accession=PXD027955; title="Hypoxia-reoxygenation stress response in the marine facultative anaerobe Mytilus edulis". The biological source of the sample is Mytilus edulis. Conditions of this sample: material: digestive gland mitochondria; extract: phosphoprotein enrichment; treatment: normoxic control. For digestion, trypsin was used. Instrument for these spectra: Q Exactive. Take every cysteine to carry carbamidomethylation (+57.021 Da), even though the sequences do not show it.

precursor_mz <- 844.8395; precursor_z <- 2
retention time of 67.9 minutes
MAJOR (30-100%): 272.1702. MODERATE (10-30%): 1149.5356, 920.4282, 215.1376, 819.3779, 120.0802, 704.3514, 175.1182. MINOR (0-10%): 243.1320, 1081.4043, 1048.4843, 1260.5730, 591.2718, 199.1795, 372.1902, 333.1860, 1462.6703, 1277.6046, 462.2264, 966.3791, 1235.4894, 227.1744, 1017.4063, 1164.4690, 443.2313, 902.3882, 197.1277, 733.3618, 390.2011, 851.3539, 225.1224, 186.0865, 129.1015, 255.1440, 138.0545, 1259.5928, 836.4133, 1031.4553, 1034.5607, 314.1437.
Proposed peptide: EIFAM[Oxidation]DDM[Oxidation]SETDPR
Reliability: 99%
Could also be: none
Molecular formula: C68H105N17O29S2
Precursor mass error: -3.6 ppm
Matched intensity: 54%
Backbone bonds with an ion: 7 of 13
Protein match: Succinate--CoA ligase [GDP-forming] subunit beta, mitochondrial (MEDL_56265, A0A8S3UPA7)
Protein's organism: Mytilus edulis
Neutral mass: 1687.664 Da
Order not fixed by the main ion series: E1-I2, A4-M5, M8-D12
Peaks accounted for: 272.17: y2, 215.14: a2, 120.08: Imm-F, 175.12: y1, 243.13: b2, 1081.40: y9, 372.19: b3-H2O, 966.38: y8, 1017.41: y9-CH4SO, 443.23: b4-H2O, 390.20: b3, 851.35: y7, 225.12: b2-H2O, 255.14: y2-NH3